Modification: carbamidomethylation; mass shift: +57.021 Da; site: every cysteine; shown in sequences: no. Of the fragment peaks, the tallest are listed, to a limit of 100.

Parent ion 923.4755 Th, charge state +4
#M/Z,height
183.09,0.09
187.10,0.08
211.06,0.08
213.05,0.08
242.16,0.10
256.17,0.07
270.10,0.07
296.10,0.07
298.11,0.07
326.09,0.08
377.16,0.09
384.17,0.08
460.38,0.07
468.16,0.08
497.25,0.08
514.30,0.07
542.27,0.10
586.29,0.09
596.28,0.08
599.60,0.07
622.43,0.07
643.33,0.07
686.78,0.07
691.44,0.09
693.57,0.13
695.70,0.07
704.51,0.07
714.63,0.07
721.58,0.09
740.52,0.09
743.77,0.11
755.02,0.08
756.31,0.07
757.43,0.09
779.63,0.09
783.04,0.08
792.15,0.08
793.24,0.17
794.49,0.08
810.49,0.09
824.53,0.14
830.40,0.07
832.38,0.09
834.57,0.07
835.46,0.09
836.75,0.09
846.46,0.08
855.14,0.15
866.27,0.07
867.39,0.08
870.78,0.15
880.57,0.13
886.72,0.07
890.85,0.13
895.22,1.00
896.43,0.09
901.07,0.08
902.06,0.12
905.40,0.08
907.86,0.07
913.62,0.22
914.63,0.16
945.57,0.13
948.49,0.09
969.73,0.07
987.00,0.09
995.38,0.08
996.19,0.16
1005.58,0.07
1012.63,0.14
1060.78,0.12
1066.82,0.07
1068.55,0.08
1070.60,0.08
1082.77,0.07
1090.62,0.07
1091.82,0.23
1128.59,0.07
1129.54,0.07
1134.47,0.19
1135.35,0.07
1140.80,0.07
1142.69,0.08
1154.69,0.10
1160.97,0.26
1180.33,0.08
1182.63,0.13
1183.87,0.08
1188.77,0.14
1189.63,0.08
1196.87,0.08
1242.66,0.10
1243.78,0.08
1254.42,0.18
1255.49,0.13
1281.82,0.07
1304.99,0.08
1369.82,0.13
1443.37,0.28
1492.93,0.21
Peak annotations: 183.09 is a2 | 211.06 is b2 | 691.44 is y6 | 704.51 is y12++ | 855.14 is y15++ | 870.78 is y22+++ | 1082.77 is b10 | 1134.47 is y19++ | 1142.69 is b20++ | 1369.82 is y23++ or b24-H2O++ | 1443.37 is y24++ or b25++ | 1492.93 is y25++
Shortlist:
  IPPNATLVFEVELFEFK[Label:13C(6)15N(2)]GEDLTEEEDGGIIR[Label:13C(6)15N(4)]R[Label:13C(6)15N(4)]: 99%
Formula: C147[13C]18H256N30[15N]10O54; Mass error: -2.5 ppm; Share of listed intensity explained: 15%; Organism: Homo sapiens

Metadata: The origin of the sample is Homo sapiens. SILAC-labelled HEK293 Flp-In T-REx cells, siRNA knockdown for 72 h, equal lysate amounts mixed, urea lysis, reduction/alkylation, tryptic in-solution digestion; Vanquish Neo UHPLC coupled to Orbitrap Ascend Tribrid. The enzyme used for digestion was trypsin. Mass spectrometer Orbitrap Ascend, fragmentation HCD. Fragment m/z values are accurate only to about 0.5.